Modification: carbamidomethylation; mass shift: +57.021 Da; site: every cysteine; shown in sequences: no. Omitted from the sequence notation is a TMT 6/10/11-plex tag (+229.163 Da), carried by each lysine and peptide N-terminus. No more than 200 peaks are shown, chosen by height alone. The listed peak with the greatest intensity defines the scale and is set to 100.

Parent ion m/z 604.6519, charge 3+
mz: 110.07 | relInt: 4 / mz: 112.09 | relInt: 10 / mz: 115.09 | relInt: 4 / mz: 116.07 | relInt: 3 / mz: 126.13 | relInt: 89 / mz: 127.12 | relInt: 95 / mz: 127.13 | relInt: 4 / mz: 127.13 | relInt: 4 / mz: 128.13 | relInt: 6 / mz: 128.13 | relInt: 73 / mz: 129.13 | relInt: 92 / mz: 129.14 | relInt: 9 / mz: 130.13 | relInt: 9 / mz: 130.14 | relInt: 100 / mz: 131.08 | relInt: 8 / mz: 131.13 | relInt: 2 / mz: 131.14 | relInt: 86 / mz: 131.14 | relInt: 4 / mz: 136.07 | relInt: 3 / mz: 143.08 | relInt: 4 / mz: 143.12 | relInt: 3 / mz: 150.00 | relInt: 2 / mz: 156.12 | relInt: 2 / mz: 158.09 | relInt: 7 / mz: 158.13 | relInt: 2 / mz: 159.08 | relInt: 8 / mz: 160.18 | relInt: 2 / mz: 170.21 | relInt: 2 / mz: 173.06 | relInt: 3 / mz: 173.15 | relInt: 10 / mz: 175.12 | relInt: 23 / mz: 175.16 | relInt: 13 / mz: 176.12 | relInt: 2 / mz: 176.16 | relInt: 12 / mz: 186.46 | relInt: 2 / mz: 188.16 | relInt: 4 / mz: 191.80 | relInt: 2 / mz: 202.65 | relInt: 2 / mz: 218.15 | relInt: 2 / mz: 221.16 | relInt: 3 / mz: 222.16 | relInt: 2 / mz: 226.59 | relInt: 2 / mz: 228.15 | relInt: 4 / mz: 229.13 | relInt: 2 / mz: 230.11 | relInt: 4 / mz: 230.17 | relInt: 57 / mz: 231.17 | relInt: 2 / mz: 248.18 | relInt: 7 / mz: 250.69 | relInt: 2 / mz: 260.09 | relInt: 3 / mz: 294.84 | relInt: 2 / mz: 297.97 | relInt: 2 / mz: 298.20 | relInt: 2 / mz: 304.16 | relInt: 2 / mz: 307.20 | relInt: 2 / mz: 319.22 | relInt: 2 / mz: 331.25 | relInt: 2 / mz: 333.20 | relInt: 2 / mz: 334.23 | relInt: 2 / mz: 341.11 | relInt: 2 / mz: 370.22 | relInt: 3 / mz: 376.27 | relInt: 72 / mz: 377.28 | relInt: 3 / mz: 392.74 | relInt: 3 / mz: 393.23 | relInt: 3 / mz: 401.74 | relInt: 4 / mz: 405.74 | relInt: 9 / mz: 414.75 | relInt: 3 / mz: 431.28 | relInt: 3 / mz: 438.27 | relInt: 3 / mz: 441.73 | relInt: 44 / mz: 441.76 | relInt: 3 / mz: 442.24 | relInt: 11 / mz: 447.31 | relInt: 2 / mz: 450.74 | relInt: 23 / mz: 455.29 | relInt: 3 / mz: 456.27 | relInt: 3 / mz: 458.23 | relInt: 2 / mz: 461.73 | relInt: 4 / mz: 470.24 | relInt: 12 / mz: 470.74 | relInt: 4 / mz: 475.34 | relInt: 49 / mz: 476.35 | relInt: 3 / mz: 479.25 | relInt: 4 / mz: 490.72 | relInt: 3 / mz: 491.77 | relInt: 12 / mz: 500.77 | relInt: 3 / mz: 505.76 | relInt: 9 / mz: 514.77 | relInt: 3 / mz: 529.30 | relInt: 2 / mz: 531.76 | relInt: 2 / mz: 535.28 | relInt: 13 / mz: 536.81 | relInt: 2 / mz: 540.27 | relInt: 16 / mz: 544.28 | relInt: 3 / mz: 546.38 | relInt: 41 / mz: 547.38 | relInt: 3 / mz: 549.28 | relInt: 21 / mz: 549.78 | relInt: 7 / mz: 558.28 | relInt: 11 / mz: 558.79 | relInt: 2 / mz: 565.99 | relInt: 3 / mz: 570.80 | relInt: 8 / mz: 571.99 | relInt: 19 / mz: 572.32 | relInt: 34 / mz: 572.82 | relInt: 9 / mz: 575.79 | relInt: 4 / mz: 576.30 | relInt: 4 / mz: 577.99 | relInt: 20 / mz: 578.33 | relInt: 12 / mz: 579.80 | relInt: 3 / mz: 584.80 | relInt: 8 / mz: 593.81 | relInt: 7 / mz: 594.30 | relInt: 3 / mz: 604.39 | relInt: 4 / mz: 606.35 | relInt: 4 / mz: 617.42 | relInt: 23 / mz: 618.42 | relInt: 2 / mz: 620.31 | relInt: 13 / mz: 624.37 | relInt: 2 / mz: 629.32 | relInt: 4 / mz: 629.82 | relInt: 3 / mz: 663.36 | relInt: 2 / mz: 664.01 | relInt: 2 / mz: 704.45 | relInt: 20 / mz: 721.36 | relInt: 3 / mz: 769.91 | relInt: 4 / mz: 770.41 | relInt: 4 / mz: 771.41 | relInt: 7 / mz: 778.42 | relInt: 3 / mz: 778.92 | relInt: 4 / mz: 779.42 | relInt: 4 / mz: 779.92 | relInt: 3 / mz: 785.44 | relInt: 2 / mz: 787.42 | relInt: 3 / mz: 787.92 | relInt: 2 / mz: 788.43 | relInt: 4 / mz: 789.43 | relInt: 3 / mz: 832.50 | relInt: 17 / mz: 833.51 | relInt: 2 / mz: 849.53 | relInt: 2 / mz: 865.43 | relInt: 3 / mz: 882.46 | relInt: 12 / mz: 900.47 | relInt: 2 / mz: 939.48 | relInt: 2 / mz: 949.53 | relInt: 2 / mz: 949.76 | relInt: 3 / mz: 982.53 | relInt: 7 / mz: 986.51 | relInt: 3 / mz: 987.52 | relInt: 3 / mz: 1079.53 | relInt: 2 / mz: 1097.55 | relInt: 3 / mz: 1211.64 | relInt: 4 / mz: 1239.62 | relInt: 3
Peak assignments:
| m/z | ion |
|---|---|
| 376.27 | y1 |
| 475.34 | y2 |
| 546.38 | y3 |
| 617.42 | y4 |
| 704.45 | y5 |
| 832.50 | y7 |
| 490.72 | b7²⁺ |
| 987.52 | y9-NH3 |
| 455.29 | b2-H2O |
| 456.27 | b2-NH3 |
| 228.15 | b2-H2O²⁺ |
| 624.37 | b4-NH3 |
| 882.46 | b7-H3PO4 |
| 441.73 | b7-H3PO4²⁺ |
| 939.48 | b8-H3PO4 |
| 470.24 | b8-H3PO4²⁺ |
| 505.76 | b9-H3PO4²⁺ |
| 1097.55 | b10-H3PO4 |
| 549.28 | b10-H3PO4²⁺ |
| 584.80 | b11-H3PO4²⁺ |
| 1239.62 | b12-H3PO4 |
| 620.31 | b12-H3PO4²⁺ |
| 571.99 | precursor-H3PO4³⁺ |
| 115.09 | internal AA-CO |
| 131.08 | internal AS-CO |
| 143.08 | internal AA |
| 159.08 | internal AS |
| 173.06 | internal GD |
| 230.11 | internal ASA |
| 112.09 | immonium R-NH3 |
| 230.17 | tag ion |
| 126.13 | tag reporter |
| 127.12 | tag reporter |
| 127.13 | tag reporter |
| 127.13 | tag reporter |
| 128.13 | tag reporter |
| 128.13 | tag reporter |
| 129.13 | tag reporter |
| 129.14 | tag reporter |
| 130.13 | tag reporter |
| 130.14 | tag reporter |
| 131.13 | tag reporter |
| 131.14 | tag reporter |
| 131.14 | tag reporter |
| 231.17 | tag ion+i |
| 377.28 | y1+i |
| 442.24 | b7-H3PO4²⁺+i |
| 470.74 | b8-H3PO4²⁺+i |
| 476.35 | y2+i |
| 547.38 | y3+i |
| 549.78 | b10-H3PO4²⁺+i |
| 572.32 | precursor-H3PO4³⁺+i |
| 618.42 | y4+i |
| 833.51 | y7+i |
Match: SRPAS[Phospho]GDGASAAVK
Est. probability: 75%
Not ruled out: S[Phospho]RPASGDGASAAVK (25%)
The site of the modification is ambiguous.
Protein: PLAT domain-containing protein (CHLRE_03g166800v5, A0A2K3DWS6)
Protein positions: 1533-1546
Protein's organism: Chlamydomonas reinhardtii
Precursor neutral mass: 1810.934 Da

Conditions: Source species: Chlamydomonas reinhardtii. Recorded for this sample: method: TMT 6-plex, Q Exactive Plus. Cleavage enzyme: trypsin. Frag. method: HCD.